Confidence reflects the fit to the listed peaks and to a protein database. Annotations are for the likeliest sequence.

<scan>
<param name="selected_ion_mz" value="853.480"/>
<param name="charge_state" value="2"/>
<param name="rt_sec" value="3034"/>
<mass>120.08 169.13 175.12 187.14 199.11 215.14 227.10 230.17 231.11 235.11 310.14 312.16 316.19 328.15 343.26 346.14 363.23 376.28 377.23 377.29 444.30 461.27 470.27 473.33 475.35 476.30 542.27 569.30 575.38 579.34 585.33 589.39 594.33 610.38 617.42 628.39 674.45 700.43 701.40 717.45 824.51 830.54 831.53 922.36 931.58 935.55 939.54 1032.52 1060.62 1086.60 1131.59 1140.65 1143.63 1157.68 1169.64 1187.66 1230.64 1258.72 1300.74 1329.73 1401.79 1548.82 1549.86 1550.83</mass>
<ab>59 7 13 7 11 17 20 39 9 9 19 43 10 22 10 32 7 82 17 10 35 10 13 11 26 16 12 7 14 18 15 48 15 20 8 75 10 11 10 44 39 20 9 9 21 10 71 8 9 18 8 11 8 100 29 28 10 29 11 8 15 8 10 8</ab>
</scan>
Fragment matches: 120.08 is imm(F), 175.12 is y1, 230.17 is tag ion, 377.23 is b1, 476.30 is b2, 575.38 is b3, 674.45 is b4, 935.55 is b6, 1032.52 is y8, 1131.59 is y9, 1230.64 is y10, 1329.73 is y11
Suggested sequence: (+229.16)-FVVVFNPLEQER (highly likely)
Mods: a TMT 6/10/11-plex tag on the N-terminus
Intensity explained: 16%
Bonds covered: 6 of 11
Measured neutral mass: 1704.945 Da
Residues whose order the peaks leave open: F5-N6, P7-E11
Likely also present: (+229.16)-LTPSPVDFTITPETLQNVK(+229.16) [z=3] - 376.28 is y1, 444.30 is b2, 475.35 is y2, 589.39 is y3, 628.39 is b4, 717.45 is y4, 824.51 is b6, 931.58 is y6, 939.54 is b7, 1060.62 is y7, 1086.60 is b8, 1157.68 is y8, 1187.66 is b9, 1258.72 is y9, 1300.74 is b10, 1401.79 is b11

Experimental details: The sample analysed here came from Rattus norvegicus. Sample details: material: adenohypophysis; multiplexed conditions: negative control and GnRH (gonadorelin) treated. Protein cleavage by trypsin. The peptide ions were fragmented by HCD; the mass spectrometer was Q Exactive HF.